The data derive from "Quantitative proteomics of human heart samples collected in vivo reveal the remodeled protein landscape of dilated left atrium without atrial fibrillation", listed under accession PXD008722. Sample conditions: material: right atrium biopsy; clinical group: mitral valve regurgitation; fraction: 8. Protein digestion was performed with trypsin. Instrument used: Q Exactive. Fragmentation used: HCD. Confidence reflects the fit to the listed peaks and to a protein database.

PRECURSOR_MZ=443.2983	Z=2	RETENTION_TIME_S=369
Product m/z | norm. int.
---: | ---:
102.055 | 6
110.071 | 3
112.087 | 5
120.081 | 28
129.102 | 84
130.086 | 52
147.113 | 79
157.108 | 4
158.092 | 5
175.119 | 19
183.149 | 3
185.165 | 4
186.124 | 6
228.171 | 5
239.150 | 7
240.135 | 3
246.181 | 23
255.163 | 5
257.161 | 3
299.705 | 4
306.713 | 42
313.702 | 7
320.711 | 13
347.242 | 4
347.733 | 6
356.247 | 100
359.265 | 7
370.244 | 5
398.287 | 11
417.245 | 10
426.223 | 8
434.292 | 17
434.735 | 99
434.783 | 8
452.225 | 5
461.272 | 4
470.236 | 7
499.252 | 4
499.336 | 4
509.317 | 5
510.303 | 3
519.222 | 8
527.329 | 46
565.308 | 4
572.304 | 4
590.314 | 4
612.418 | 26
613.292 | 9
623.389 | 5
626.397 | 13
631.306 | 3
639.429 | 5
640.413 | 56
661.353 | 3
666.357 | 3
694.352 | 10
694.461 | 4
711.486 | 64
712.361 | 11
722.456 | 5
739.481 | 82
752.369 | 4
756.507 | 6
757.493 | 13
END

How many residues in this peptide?
Residue count: 7.

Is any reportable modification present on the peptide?
No.

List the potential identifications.
RIKEIVK
ID confidence: fairly confident
Lower-ranked matches: none in contention

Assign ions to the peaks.
102.055 imm(E), 112.087 imm(R-NH3), 129.102 y1-H2O, 130.086 y1-NH3, 147.113 y1, 228.171 y2-H2O, 246.181 y2, 255.163 b4-H2O^2, 320.711 b5^2, 359.265 y3, 370.244 b6^2, 398.287 b3, 434.292 prec-H2O^2, 434.783 prec-NH3^2, 499.336 a4, 509.317 b4-H2O, 510.303 b4-NH3, 527.329 b4, 612.418 a5, 623.389 b5-NH3, 640.413 b5, 711.486 a6, 722.456 b6-NH3, 739.481 b6

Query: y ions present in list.
y1, y2 and y3.

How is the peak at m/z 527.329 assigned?
What appears at m/z 527.329 is b4, namely the first 4 residues (RIKE), charge 1+.

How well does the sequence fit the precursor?
Against the calculated m/z of 443.2976, the error is +1.5 ppm.

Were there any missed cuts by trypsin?
The peptide has 2, after R1 and K3.